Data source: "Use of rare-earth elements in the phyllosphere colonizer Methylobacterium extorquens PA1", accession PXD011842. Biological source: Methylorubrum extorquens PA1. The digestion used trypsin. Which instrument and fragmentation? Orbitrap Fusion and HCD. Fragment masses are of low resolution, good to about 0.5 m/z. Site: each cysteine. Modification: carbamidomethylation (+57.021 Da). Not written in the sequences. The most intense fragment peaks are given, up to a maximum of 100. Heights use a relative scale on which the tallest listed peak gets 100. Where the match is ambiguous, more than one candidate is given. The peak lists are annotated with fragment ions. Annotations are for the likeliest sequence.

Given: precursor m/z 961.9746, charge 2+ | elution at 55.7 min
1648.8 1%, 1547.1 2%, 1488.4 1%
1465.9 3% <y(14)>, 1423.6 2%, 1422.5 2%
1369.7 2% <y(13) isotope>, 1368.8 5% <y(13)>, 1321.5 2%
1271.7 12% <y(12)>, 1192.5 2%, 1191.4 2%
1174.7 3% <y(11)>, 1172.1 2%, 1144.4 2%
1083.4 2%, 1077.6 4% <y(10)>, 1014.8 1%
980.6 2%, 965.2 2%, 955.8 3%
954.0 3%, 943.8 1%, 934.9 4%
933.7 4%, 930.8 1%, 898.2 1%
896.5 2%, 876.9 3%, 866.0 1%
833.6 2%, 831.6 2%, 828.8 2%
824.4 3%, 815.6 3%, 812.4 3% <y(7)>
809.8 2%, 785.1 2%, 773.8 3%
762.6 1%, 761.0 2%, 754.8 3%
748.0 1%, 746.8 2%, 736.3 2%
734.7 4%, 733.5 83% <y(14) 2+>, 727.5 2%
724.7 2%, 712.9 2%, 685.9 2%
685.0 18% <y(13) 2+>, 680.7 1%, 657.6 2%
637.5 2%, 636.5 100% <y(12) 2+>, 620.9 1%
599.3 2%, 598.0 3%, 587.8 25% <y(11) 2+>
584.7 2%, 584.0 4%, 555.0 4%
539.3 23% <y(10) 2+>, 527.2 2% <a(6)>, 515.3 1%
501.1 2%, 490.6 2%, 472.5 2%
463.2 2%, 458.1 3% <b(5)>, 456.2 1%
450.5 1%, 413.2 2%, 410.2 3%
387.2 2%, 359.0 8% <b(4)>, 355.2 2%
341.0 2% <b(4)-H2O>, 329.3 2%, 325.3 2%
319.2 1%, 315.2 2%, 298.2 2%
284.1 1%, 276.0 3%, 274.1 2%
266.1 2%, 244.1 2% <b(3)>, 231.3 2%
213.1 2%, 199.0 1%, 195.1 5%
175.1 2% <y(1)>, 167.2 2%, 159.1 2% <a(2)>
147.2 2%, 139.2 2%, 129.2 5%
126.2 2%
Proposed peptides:
1. DAGDVPPPPPPAPMPPSQR, 99%
PTMs: none | Molecular formula: C85H131N23O26S | Precursor error: -0.5 ppm | Precursor neutral mass: 1921.935 Da